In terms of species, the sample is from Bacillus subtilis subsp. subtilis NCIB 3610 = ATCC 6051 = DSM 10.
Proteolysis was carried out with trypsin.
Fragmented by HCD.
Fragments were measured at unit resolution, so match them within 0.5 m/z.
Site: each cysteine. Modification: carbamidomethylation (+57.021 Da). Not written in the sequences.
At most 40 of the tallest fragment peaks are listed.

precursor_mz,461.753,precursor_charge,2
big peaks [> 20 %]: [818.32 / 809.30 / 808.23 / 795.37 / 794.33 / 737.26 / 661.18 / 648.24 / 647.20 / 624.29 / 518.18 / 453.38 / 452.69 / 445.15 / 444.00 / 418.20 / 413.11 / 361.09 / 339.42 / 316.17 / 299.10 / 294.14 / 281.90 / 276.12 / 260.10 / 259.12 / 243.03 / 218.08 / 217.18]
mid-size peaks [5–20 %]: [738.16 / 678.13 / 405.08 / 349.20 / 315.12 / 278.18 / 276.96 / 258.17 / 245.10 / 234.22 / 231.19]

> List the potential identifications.
  KFEIETR, very strong, 98%

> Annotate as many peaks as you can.
y6 at 794.33; y5 at 647.20; b2 or y2 at 276.12; y4^2 or b4^2 at 260.10; y6 iso1 at 795.37; y4 at 518.18; y5 iso1 at 648.24; precursor-H2O^2 at 452.69; b2-NH3 or y2-NH3 at 259.12; y3 or b3 at 405.08

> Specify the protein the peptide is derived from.
K(+)/H(+) antiporter subunit KhtT (khtT, O07535), residues 14 to 20.

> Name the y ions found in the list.
y4, y5 and y6.

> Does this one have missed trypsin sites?
1 missed: after K1.